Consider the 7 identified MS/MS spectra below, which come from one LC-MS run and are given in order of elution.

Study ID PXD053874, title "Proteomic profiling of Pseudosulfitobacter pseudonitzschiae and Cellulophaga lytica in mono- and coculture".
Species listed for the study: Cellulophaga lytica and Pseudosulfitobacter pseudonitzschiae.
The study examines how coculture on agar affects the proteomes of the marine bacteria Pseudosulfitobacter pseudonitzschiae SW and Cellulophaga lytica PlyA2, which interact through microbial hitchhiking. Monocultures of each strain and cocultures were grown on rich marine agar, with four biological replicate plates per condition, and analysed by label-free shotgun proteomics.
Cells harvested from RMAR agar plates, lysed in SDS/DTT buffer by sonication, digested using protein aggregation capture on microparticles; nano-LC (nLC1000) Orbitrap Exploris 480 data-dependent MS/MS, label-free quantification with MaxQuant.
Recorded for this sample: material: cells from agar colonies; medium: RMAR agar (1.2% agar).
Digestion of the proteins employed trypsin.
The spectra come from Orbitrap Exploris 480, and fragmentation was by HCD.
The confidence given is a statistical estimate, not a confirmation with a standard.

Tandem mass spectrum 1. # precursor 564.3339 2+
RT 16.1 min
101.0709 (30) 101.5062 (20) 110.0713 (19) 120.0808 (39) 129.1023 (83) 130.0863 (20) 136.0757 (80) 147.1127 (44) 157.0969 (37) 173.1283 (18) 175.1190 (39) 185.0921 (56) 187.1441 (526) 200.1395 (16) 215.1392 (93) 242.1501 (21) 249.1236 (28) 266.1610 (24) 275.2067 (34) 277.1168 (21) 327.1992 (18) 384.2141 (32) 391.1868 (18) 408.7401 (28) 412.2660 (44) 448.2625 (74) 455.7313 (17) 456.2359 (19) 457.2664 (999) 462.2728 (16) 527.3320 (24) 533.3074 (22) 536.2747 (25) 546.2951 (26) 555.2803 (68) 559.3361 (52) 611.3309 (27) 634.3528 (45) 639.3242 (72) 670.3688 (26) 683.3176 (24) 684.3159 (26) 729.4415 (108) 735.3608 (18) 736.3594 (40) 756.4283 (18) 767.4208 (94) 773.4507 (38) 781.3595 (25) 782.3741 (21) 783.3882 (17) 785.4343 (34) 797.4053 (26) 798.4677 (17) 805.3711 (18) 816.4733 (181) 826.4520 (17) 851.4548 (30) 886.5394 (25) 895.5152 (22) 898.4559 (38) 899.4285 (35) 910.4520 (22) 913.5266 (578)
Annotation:
- y1, 147.1127
- y2, 275.2067
- y3, 412.2660
- y4, 559.3361
- y6, 729.4415
- y7, 816.4733
- y7^2, 408.7401
- y8, 913.5266
- y8^2, 457.2664
- b2, 215.1392
- y1-H2O, 129.1023
- y1-NH3, 130.0863
- y7-H2O, 798.4677
- y8-H2O, 895.5152
- y8-H2O^2, 448.2625
- a2, 187.1441
- internal-PS-CO, 157.0969
- internal-PS, 185.0921
- internal-HK, 266.1610
- internal-PSGIFH, 639.3242
- Imm-H, 110.0713
- Imm-F, 120.0808
Best match: TIPSGIFHKK (99%)
Calculated monoisotopic mass: 1126.6499 Da; Bond coverage: 7 of 9; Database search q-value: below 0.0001; Taxon: Cellulophaga lytica

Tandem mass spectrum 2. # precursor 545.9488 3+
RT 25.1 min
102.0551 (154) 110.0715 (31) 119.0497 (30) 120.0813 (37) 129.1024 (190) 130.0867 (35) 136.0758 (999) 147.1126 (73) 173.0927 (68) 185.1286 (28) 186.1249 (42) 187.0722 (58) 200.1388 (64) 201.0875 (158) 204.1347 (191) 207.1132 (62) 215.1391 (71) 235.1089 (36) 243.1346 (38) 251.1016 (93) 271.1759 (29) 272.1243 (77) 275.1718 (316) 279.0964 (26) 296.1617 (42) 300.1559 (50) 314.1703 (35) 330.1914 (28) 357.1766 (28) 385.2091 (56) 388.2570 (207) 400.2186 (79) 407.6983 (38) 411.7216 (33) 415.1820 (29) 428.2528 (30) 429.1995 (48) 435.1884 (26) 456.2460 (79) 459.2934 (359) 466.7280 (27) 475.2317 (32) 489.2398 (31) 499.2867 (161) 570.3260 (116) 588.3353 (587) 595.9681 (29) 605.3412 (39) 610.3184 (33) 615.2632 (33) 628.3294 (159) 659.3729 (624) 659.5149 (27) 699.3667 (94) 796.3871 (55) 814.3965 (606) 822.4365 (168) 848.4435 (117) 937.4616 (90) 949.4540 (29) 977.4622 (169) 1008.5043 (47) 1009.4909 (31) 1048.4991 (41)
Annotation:
- y1, 147.1126
- y2, 204.1347
- y3, 275.1718
- y4, 388.2570
- y5, 459.2934
- y6, 588.3353
- y7, 659.3729
- y7^2, 330.1914
- y8, 822.4365
- y8^2, 411.7216
- y9, 937.4616
- y10, 1008.5043
- b2, 200.1388
- b3, 271.1759
- b4, 400.2186
- b5, 499.2867
- b6, 628.3294
- b7, 699.3667
- b8, 814.3965
- b8^2, 407.6983
- b9, 977.4622
- b9^2, 489.2398
- b10, 1048.4991
- y1-H2O, 129.1024
- y1-NH3, 130.0867
- y2-H2O, 186.1249
- y6-H2O, 570.3260
- b6-H2O, 610.3184
- b8-H2O, 796.3871
- internal-AE-CO, 173.0927
- internal-AL, 185.1286
- internal-AD, 187.0722
- internal-AE, 201.0875
- internal-YA-CO, 207.1132
- internal-YA, 235.1089
- internal-DY-CO, 251.1016
- internal-AEA, 272.1243
- internal-DY, 279.0964
- internal-EAL-H2O, 296.1617
- internal-AEV, 300.1559
- internal-EAL, 314.1703
- internal-AEAL, 385.2091
- internal-VEAD, 415.1820
- internal-KAEV, 428.2528
- internal-AEVE, 429.1995
- internal-YAEA, 435.1884
- Imm-E, 102.0551
- Imm-Y, 136.0758
Best match: AKAEVEADYAEALAGK (99%)
Calculated monoisotopic mass: 1634.8152 Da; Bond coverage: 14 of 15; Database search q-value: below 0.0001; Taxon: Cellulophaga lytica

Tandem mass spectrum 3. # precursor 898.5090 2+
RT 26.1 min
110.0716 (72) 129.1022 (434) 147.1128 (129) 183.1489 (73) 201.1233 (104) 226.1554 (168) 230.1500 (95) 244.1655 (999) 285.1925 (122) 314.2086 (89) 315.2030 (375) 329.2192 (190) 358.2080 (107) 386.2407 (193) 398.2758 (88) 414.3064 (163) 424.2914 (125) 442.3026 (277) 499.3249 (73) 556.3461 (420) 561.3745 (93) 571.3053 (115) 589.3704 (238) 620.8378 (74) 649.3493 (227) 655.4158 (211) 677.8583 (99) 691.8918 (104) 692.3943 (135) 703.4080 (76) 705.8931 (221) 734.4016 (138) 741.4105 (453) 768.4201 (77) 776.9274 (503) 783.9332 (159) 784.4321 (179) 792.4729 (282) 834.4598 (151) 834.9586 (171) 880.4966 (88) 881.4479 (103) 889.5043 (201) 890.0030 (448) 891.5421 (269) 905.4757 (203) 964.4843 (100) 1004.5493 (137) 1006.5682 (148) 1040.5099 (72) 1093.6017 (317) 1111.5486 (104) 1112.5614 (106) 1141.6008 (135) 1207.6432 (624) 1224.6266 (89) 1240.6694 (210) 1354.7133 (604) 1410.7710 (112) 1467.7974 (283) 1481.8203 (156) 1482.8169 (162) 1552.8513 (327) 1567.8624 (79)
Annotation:
- y1, 147.1128
- y2, 244.1655
- y3, 315.2030
- y4, 386.2407
- y5, 499.3249
- y6, 556.3461
- y7, 655.4158
- y8, 792.4729
- y9, 891.5421
- y10, 1006.5682
- y11, 1093.6017
- y12, 1207.6432
- y13, 1354.7133
- y13^2, 677.8583
- y14, 1467.7974
- y14^2, 734.4016
- y15^2, 783.9332
- y16^2, 834.4598
- b2, 230.1500
- b3, 329.2192
- b4, 442.3026
- b5, 589.3704
- b6, 703.4080
- b8, 905.4757
- b9, 1004.5493
- b10, 1141.6008
- b10^2, 571.3053
- b11, 1240.6694
- b11^2, 620.8378
- b12^2, 649.3493
- b13, 1410.7710
- b13^2, 705.8931
- b14, 1481.8203
- b14^2, 741.4105
- b15, 1552.8513
- b15^2, 776.9274
- y1-H2O, 129.1022
- y2-H2O, 226.1554
- b4-H2O, 424.2914
- b15-NH3^2, 768.4201
- a4, 414.3064
- a5, 561.3745
- precursor-H2O^2, 889.5043
- precursor-NH3^2, 890.0030
- internal-TV, 201.1233
- internal-TVL, 314.2086
- Imm-H, 110.0716
- y15^2 isotope, 784.4321
- y16^2 isotope, 834.9586
- b14 isotope, 1482.8169
Best match: KTVLFNSDVHVGLAAPK (99%)
Calculated monoisotopic mass: 1794.9992 Da; Bond coverage: 16 of 16; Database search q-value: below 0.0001; Taxon: Cellulophaga lytica

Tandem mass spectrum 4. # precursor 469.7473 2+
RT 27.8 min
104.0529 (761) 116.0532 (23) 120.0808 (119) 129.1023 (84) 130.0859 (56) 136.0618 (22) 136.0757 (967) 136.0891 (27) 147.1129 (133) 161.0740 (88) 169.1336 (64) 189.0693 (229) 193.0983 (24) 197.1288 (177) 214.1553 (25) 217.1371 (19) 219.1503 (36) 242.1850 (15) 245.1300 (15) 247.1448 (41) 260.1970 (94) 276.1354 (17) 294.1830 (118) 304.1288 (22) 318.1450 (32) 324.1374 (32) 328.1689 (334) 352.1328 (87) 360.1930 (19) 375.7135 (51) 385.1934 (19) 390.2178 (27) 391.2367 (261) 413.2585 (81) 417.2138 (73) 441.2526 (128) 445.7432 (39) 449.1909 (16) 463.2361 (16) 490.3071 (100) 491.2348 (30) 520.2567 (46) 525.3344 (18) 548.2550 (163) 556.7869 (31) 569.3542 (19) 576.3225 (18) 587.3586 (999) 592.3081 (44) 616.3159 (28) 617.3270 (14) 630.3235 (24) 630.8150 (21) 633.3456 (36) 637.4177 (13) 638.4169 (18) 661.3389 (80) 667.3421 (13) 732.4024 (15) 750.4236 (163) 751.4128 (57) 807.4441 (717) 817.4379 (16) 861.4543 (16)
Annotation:
- y1, 147.1129
- y2, 260.1970
- y3, 391.2367
- y4, 490.3071
- y5, 587.3586
- y5^2, 294.1830
- y6, 750.4236
- y6^2, 375.7135
- y7, 807.4441
- b2, 189.0693
- b3, 352.1328
- b5, 548.2550
- y1-H2O, 129.1023
- y1-NH3, 130.0859
- y2-H2O, 242.1850
- a2, 161.0740
- a3, 324.1374
- a5, 520.2567
- internal-PV-CO, 169.1336
- internal-PV, 197.1288
- internal-MI-CO, 217.1371
- internal-MI, 245.1300
- internal-GYP, 318.1450
- internal-PVM, 328.1689
- internal-YPV, 360.1930
- internal-GYPV, 417.2138
- internal-PVMI, 441.2526
- internal-YPVM, 491.2348
- Imm-M, 104.0529
- Imm-Y, 136.0757
Best match: MGYPVMIK (99%)
Calculated monoisotopic mass: 937.4765 Da; Bond coverage: 7 of 7; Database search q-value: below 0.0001; Taxon: Cellulophaga lytica

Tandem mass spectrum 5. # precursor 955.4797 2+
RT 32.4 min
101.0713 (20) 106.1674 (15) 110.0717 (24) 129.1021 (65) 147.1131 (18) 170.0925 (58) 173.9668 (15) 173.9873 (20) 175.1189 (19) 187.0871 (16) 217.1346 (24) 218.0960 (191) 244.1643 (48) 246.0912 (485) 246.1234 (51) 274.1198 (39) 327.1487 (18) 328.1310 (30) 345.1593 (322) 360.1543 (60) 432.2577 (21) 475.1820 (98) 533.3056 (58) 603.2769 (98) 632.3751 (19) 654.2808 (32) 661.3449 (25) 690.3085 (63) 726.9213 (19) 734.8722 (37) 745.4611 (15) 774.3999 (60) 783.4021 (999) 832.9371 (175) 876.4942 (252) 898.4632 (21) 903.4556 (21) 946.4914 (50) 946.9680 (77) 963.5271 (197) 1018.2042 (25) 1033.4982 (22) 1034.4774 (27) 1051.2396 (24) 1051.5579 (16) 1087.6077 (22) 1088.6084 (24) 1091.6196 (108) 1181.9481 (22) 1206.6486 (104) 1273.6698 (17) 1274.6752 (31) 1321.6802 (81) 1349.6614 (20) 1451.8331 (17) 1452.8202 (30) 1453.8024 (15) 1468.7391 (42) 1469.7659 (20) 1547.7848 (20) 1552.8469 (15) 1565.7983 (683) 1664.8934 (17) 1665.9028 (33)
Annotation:
- y1, 175.1189
- y4, 432.2577
- y5, 533.3056
- y6, 632.3751
- y8, 876.4942
- y9, 963.5271
- y10, 1091.6196
- y11, 1206.6486
- y12, 1321.6802
- y12^2, 661.3449
- y13, 1468.7391
- y13^2, 734.8722
- y14, 1565.7983
- y14^2, 783.4021
- y15^2, 832.9371
- y16^2, 898.4632
- b2, 246.0912
- b3, 345.1593
- y9-NH3, 946.4914
- y14-H2O, 1547.7848
- y14-H2O^2, 774.3999
- b3-H2O, 327.1487
- b3-NH3, 328.1310
- a2, 218.0960
- precursor-NH3^2, 946.9680
- internal-PFD, 360.1543
- internal-PFDD, 475.1820
- internal-PFDDK, 603.2769
- internal-PFDDKS, 690.3085
Best match: NMVPFDDKSPFVTSGIR (99%)
Calculated monoisotopic mass: 1908.9404 Da; Bond coverage: 13 of 16; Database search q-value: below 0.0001; Taxon: Cellulophaga lytica

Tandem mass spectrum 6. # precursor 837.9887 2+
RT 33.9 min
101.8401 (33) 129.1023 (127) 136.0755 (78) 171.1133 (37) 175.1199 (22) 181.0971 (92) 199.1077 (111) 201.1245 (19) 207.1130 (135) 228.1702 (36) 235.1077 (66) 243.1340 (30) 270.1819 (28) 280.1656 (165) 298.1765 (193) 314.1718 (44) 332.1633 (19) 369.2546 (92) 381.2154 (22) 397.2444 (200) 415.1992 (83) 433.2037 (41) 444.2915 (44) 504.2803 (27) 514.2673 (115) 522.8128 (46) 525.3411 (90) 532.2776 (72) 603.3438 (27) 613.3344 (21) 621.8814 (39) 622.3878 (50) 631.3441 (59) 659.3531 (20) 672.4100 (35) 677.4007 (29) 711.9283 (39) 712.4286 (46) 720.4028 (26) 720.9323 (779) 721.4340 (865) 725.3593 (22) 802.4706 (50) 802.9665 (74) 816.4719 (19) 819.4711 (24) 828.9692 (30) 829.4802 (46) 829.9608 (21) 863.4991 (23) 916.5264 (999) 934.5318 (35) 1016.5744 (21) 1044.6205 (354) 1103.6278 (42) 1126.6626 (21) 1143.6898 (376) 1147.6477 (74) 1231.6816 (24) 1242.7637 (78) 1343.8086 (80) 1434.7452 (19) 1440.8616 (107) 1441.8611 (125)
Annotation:
- y1, 175.1199
- y4, 444.2915
- y6, 720.4028
- y7, 819.4711
- y8, 916.5264
- y9, 1044.6205
- y9^2, 522.8128
- y10, 1143.6898
- y11, 1242.7637
- y11^2, 621.8814
- y12, 1343.8086
- y12^2, 672.4100
- y13, 1440.8616
- y13^2, 720.9323
- y14^2, 802.4706
- b2, 235.1077
- b3, 332.1633
- b4, 433.2037
- b5, 532.2776
- b6, 631.3441
- b11, 1231.6816
- y10-NH3, 1126.6626
- y13-H2O^2, 711.9283
- y13-NH3^2, 712.4286
- b4-H2O, 415.1992
- b5-H2O, 514.2673
- b6-H2O, 613.3344
- a2, 207.1130
- a5, 504.2803
- precursor-H2O^2, 828.9692
- precursor-NH3^2, 829.4802
- internal-IG, 171.1133
- internal-PT-H2O, 181.0971
- internal-PT, 199.1077
- internal-TV, 201.1245
- internal-VK, 228.1702
- internal-VIG, 270.1819
- internal-PTV-H2O, 280.1656
- internal-PTV, 298.1765
- internal-PTVV, 397.2444
- internal-PTVVK, 525.3411
- Imm-Y, 136.0755
- y11^2 isotope, 622.3878
- y13^2 isotope, 721.4340
- y14^2 isotope, 802.9665
- y13 isotope, 1441.8611
Best match: AYPTVVKPVFEVIGR (99%)
Calculated monoisotopic mass: 1673.9505 Da; Bond coverage: 11 of 14; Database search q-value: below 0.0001; Taxon: Cellulophaga lytica

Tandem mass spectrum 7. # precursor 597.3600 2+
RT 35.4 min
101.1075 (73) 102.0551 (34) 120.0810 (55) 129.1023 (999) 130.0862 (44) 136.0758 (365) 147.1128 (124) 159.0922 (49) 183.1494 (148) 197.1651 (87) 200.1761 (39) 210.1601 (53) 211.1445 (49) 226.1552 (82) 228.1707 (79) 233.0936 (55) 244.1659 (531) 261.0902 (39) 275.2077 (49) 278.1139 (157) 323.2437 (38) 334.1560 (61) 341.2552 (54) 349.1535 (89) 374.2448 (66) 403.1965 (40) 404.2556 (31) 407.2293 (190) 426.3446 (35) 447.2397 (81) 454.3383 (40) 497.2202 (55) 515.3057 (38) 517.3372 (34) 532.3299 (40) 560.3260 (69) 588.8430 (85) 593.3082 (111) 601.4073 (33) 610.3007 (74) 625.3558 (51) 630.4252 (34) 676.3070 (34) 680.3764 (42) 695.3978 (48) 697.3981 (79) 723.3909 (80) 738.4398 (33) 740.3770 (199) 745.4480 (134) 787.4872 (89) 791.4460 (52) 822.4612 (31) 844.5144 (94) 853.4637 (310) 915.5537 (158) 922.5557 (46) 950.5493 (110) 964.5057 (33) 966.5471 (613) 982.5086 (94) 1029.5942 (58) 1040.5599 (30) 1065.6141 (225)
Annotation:
- y1, 147.1128
- y2, 244.1659
- y3, 407.2293
- y4, 593.3082
- y5, 740.3770
- y6, 853.4637
- y7, 966.5471
- y8, 1065.6141
- b2, 228.1707
- b3, 341.2552
- b4, 454.3383
- b5, 601.4073
- b6, 787.4872
- b7, 950.5493
- y1-H2O, 129.1023
- y1-NH3, 130.0862
- y2-H2O, 226.1552
- b2-H2O, 210.1601
- b2-NH3, 211.1445
- b3-H2O, 323.2437
- b8-H2O, 1029.5942
- a1, 101.1075
- a2, 200.1761
- a4, 426.3446
- a7, 922.5557
- precursor-NH3^2, 588.8430
- internal-FW, 334.1560
- internal-LLF, 374.2448
- internal-LFW, 447.2397
- internal-FWY, 497.2202
- internal-LLFW, 560.3260
- internal-LFWY, 610.3007
- Imm-F, 120.0810
- Imm-Y, 136.0758
- Imm-W, 159.0922
Best match: KVLLFWYPK (99%)
Calculated monoisotopic mass: 1192.7009 Da; Bond coverage: 8 of 8; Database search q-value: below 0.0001; Taxon: Cellulophaga lytica
Likely also present: IKLNNNIEDLTTYLK (3+), giving y5 625.3558, b6 697.3981, y6 738.4398, y8 982.5086